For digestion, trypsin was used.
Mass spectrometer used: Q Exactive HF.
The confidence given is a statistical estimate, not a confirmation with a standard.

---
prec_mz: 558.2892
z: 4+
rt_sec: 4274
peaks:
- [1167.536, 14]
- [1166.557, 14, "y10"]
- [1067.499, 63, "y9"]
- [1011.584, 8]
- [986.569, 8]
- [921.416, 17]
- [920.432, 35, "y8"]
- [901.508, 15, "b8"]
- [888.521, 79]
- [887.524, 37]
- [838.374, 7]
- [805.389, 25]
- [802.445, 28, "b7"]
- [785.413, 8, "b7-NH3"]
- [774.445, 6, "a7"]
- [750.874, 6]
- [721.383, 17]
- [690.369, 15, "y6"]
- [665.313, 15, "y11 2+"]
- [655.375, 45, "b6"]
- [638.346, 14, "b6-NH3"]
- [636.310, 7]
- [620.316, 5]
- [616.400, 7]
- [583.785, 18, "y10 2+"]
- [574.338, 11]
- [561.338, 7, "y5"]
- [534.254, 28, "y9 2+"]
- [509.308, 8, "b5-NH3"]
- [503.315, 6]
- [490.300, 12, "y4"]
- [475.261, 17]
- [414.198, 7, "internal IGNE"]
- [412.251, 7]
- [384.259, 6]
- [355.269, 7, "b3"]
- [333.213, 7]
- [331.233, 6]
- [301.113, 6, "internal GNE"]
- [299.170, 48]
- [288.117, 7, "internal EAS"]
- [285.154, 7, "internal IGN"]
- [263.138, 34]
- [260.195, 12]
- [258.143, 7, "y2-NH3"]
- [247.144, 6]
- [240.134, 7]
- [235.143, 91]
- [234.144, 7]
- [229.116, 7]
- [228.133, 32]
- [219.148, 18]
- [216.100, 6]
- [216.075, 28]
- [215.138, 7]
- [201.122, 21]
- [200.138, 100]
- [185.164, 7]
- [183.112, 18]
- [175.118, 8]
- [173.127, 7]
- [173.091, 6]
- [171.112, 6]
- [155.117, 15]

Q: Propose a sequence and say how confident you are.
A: KIIGNEFVYVFDDEASKQK, probability 99%

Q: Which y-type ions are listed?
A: y4, y5, y6, y8, y9, y10 and y11.

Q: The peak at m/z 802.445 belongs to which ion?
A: The annotation at m/z 802.445 is b7, which stands for the first 7 residues (KIIGNEF), charge 1+.

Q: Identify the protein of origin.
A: GMP synthase [glutamine-hydrolyzing] (guaA, Q8DU81), residues 304 to 322.